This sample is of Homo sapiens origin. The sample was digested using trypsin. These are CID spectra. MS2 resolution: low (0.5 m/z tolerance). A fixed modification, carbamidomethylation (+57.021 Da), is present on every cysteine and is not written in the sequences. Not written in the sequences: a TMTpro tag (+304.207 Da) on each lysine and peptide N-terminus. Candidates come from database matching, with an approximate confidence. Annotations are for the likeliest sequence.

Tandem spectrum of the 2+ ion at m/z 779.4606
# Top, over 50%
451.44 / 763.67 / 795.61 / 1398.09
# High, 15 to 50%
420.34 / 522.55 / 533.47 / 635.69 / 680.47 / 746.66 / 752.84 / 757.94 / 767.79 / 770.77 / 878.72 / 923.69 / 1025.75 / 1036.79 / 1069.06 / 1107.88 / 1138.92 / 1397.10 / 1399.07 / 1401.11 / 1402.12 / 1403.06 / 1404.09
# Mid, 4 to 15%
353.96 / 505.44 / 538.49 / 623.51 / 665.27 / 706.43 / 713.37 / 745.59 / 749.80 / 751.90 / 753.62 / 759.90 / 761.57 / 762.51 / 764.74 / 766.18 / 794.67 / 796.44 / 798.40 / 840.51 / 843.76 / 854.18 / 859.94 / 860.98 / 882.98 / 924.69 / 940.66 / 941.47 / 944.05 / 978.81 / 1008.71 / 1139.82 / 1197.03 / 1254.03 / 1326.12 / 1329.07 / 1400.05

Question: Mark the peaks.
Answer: 451.44 (y1+ +K) | 522.55 (y2+ +A) | 635.69 (y3+ +L) | 763.67 (y4+ +Q) | 878.72 (y5+ +D) | 1025.75 (y6+ +F) | 1138.92 (y7+ +I) | 420.34 (b1+ +D) | 533.47 (b2+ +I) | 680.47 (b3+ +F) | 795.61 (b4+ +D) | 923.69 (b5+ +Q) | 1036.79 (b6+ +L) | 1107.88 (b7+ +A) | 746.66 (y4-NH3+) | 770.77 (prec-H2O++) | 764.74 (y4+ M+1) | 796.44 (b4+ M+1) | 924.69 (b5+ M+1) | 1139.82 (y7+ M+1)

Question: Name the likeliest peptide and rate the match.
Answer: DIFDQLAK
Reliability: 99%

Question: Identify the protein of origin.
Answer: DNA replication licensing factor MCM3 (MCM3, P25205), residues 294 to 301.

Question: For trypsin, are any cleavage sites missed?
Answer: None were missed.

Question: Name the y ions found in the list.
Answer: y1, y2, y3, y4, y5, y6 and y7.

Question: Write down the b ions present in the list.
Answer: b1, b2, b3, b4, b5, b6 and b7.